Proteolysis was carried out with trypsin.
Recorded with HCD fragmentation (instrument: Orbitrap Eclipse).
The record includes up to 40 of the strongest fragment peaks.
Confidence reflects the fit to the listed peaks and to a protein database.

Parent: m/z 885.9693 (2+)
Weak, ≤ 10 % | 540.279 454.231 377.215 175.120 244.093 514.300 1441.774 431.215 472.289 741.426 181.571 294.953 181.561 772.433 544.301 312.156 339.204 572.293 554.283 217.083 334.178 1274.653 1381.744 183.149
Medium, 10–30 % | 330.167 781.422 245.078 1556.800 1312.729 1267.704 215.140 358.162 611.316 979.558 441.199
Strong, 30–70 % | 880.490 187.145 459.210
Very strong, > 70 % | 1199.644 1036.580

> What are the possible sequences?
TIDEIYGVVK[Acetyl]AYTTR
P(correct): 99%

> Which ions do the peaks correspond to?
  175.120 y1+
  187.145 a2+
  215.140 b2+
  217.083 int DE-CO
  245.078 int DE
  312.156 b3-H2O+
  330.167 b3+
  334.178 int IYG
  358.162 int IDE
  377.215 y3+
  431.215 a4+
  441.199 b4-H2O+
  459.210 b4+
  540.279 y4+
  544.301 a5+
  554.283 b5-H2O+
  572.293 b5+
  611.316 y5+
  781.422 y6+
  880.490 y7+
  979.558 y8+
  1036.580 y9+
  1199.644 y10+
  1312.729 y11+
  1441.774 y12+
  1556.800 y13+
Probably co-isolated: DQFNPGDLLSNVPLSR (2+, m/z 886.46): b2+ 244.093, y4+ 472.289, y7+ 772.433, y12+ 1267.704, y13+ 1381.744